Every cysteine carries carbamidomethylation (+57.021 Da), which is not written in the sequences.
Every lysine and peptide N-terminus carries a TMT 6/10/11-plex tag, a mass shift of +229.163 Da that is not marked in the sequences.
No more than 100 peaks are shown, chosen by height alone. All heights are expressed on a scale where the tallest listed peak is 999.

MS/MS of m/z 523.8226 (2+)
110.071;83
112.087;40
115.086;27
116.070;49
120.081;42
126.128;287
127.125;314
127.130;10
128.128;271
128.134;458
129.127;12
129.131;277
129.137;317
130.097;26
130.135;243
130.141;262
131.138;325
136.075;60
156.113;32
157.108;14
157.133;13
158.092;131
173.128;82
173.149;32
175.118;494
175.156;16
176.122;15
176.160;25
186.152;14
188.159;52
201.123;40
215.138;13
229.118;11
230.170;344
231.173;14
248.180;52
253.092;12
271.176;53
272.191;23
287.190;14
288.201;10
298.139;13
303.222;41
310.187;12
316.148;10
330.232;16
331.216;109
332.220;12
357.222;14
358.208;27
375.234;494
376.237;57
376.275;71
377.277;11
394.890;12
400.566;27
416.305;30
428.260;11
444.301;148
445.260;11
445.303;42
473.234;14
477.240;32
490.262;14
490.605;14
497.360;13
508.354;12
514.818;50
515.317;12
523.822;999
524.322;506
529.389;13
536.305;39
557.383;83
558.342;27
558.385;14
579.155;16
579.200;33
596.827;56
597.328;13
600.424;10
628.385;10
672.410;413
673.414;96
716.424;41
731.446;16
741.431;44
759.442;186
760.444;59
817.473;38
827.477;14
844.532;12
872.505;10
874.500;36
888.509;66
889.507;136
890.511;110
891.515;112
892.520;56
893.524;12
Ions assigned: 112.087 immonium R-NH3, 126.128 reporter ion, 127.125 reporter ion, 127.130 reporter ion, 128.128 reporter ion, 128.134 reporter ion, 129.127 reporter ion, 129.131 reporter ion, 129.137 reporter ion, 130.135 reporter ion, 130.141 reporter ion, 131.138 reporter ion, 157.108 y(1)-H2O, 158.092 y(1)-NH3, 173.128 internal SL-CO, 175.118 y(1), 176.122 y(1) isotope, 201.123 internal SL, 229.118 internal LD, 230.170 whole tag, 231.173 whole tag isotope, 271.176 y(2)-NH3, 288.201 y(2), 298.139 internal LDS-H2O, 303.222 a(1), 316.148 internal LDS, 331.216 b(1), 332.220 b(1) isotope, 357.222 y(3)-H2O, 358.208 y(3)-NH3, 375.234 y(3), 376.237 y(3) isotope, 416.305 a(2), 444.301 b(2), 445.303 b(2) isotope, 473.234 y(4)-NH3, 490.262 y(4), 514.818 precursor-H2O 2+, 515.317 precursor-H2O 2+ isotope, 523.822 precursor 2+, 524.322 precursor 2+ isotope, 529.389 a(3), 557.383 b(3), 558.385 b(3) isotope, 672.410 b(4), 673.414 b(4) isotope, 716.424 y(6), 731.446 a(5), 741.431 b(5)-H2O, 759.442 b(5), 760.444 b(5) isotope
Ranking:
* TLLDSLR - secure, 99%
Elemental formula: C43[13C]4H84N11[15N]O14
Calculated monoisotopic mass: 1045.6334 Da
Precursor mass error: -2.7 ppm
Species: Mus musculus
Observed mass: 1045.631 Da
Residues whose order the peaks leave open: none

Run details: The sample derives from Mus musculus. Sample conditions: material: CD4+ T cell blasts; extract: streptavidin affinity purification; mixed: p110δ-AviTag vs control pull-down, unstimulated vs TCR-stimulated. The sample was digested using trypsin. Acquisition details: instrument Q Exactive Plus, fragmentation HCD.